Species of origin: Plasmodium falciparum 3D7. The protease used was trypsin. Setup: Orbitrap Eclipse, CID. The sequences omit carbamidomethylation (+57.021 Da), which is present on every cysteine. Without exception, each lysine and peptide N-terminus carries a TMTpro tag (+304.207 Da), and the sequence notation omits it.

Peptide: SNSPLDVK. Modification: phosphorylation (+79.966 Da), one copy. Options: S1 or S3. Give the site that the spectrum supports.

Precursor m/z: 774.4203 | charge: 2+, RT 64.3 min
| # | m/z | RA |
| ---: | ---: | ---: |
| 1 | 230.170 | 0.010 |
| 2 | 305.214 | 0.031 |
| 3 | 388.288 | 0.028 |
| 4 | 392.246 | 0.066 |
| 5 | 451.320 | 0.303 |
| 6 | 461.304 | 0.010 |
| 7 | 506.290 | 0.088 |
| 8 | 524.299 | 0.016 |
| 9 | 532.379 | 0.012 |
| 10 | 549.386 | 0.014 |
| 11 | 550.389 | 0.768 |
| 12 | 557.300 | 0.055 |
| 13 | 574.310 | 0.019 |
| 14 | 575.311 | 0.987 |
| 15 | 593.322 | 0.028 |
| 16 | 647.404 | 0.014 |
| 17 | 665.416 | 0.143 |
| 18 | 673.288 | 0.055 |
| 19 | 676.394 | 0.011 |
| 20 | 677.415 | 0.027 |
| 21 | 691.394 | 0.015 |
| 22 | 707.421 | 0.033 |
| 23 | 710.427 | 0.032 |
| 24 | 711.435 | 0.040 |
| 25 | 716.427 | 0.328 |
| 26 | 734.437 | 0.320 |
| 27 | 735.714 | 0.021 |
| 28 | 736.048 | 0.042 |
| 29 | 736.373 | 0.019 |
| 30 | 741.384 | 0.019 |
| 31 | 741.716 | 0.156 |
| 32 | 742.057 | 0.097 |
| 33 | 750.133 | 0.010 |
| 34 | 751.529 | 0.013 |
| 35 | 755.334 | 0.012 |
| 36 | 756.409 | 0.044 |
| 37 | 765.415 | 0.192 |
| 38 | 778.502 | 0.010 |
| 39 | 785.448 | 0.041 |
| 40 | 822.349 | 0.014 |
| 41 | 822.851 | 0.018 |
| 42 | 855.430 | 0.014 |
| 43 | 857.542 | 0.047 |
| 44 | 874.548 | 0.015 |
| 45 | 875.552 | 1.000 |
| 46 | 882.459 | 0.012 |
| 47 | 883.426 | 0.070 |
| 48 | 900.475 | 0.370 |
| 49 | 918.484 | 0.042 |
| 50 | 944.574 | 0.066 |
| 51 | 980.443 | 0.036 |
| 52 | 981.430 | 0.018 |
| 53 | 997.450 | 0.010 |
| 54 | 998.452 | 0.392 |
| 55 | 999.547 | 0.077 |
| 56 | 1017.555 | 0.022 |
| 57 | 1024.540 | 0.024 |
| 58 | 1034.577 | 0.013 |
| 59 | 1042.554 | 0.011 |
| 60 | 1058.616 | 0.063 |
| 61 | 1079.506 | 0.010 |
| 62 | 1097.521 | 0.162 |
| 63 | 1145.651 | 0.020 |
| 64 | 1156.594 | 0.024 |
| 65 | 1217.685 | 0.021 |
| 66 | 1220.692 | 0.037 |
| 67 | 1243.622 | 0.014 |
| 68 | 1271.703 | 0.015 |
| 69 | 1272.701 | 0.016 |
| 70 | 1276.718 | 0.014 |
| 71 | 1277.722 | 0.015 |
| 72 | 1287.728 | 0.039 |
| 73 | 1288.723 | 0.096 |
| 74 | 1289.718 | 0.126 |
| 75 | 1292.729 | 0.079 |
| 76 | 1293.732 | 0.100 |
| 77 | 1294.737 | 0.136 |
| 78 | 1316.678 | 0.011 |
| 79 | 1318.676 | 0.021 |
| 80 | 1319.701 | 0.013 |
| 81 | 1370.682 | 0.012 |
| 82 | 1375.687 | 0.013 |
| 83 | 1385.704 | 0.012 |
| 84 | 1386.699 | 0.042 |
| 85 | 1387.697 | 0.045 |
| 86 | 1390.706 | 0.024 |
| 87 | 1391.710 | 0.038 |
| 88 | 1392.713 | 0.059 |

The modification resides on S3; written in full, SNS(+79.97)PLDVK. b1 at 392.246, b2 at 506.290 and y7 at 1156.594 can be explained by S3 but not by S1.

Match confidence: very strong, 99%
Ions assigned:
ion	m/z
y5	875.55
b3-H3PO4	575.31
y2	550.39
b6	998.45
b6-H3PO4	900.48
y1	451.32
prec-H2O^2	765.42
b7	1097.52
y3	665.42
b2	506.29
b7-H3PO4	999.55
b5	883.43
b1	392.25
y6-H3PO4	944.57
y7-H3PO4	1058.62
b3	673.29
y5-H2O	857.54
b5-H3PO4	785.45
b6-H2O	980.44
whole tag	305.21
y6-H2O	1024.54
y7	1156.59
b6-NH3	981.43
a5	855.43
y3-H2O	647.40
y2-H2O	532.38
y6	1042.55
b7-H2O	1079.51
y4	778.50